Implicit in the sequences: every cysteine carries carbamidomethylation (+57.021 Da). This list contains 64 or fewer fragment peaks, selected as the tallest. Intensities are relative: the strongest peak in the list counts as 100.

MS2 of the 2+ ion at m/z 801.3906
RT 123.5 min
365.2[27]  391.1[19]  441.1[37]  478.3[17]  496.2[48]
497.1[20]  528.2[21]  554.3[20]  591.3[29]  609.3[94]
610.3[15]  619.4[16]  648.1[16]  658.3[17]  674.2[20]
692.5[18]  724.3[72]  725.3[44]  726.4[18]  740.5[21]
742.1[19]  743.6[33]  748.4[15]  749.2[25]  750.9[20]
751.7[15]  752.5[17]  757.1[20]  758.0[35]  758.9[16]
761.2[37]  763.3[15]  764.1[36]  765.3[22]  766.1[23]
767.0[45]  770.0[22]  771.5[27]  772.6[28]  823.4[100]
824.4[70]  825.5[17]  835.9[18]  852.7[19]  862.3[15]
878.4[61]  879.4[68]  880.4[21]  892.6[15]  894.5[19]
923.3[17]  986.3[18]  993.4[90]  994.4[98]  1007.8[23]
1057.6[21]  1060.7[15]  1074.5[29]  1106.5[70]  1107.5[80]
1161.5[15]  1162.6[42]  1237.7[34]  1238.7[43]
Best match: DPVESPVVGIIMGSDS
Estimated confidence: 0.99
Mass error: +0.8 ppm
Bond coverage: 7 of 15
From protein: Phosphoribosylaminoimidazole carboxylase (ade6, P15567)
Taxon: Schizosaccharomyces pombe
Residues whose order the peaks leave open: D1-E4, P6-V7, G9-I10, G13-S16
Assigned peaks:
m/z 441.1: b4
m/z 496.2: y5
m/z 497.1: y5 isotope
m/z 528.2: b5
m/z 609.3: y6
m/z 610.3: y6 isotope
m/z 724.3: b7
m/z 725.3: b7 isotope
m/z 823.4: b8
m/z 878.4: y9
m/z 993.4: b10
m/z 1074.5: y11
m/z 1106.5: b11
m/z 1161.5: y12
m/z 1237.7: b12

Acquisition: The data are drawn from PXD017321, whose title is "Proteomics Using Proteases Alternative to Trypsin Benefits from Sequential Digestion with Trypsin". The sample was prepared from Schizosaccharomyces pombe OY26. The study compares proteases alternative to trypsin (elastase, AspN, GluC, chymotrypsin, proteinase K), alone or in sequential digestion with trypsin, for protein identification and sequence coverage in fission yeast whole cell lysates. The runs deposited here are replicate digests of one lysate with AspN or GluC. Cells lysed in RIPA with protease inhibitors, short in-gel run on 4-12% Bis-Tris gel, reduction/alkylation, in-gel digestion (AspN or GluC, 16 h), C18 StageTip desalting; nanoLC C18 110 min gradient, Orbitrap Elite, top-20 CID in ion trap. Sample conditions: strain: oy26; material: whole cell lysate; extract: in-gel digest with AspN. enzyme=Asp-N. Setup: LTQ Orbitrap Elite, CID. MS2 resolution: low (0.5 m/z tolerance).